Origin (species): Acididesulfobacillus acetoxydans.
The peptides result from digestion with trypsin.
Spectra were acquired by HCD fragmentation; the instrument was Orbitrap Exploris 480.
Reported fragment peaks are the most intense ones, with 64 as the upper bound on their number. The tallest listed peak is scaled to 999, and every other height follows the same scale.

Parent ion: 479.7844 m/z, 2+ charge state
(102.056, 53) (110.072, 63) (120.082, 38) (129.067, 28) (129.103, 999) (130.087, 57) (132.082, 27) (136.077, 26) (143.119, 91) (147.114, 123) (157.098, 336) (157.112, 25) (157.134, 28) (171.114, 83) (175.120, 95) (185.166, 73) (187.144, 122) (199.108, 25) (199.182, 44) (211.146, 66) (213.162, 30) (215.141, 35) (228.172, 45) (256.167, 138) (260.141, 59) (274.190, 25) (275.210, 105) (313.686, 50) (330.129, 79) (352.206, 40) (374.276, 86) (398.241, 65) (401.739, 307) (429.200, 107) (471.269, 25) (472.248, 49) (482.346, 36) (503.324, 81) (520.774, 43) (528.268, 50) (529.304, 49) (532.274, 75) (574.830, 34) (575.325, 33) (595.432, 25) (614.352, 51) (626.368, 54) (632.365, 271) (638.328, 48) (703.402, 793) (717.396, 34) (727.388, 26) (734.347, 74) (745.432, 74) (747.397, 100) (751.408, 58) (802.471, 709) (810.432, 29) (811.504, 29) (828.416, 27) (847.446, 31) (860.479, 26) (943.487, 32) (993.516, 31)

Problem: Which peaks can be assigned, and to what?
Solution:
102.056 E immonium
129.103 a2
130.087 y1-NH3
143.119 int. VA-CO
147.114 y1
157.098 b2
171.114 int. VA
228.172 a3
256.167 b3
275.210 y2
330.129 int. AEE
352.206 y6^2+
374.276 y3
401.739 y7^2+
429.200 int. VAEE
471.269 parent-NH3^2+
503.324 y4
614.352 y5-H2O
632.365 y5
703.402 y6
802.471 y7

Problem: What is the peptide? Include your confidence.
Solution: GVVAEEVKK
Assignment confidence: 99%
Other contenders: none close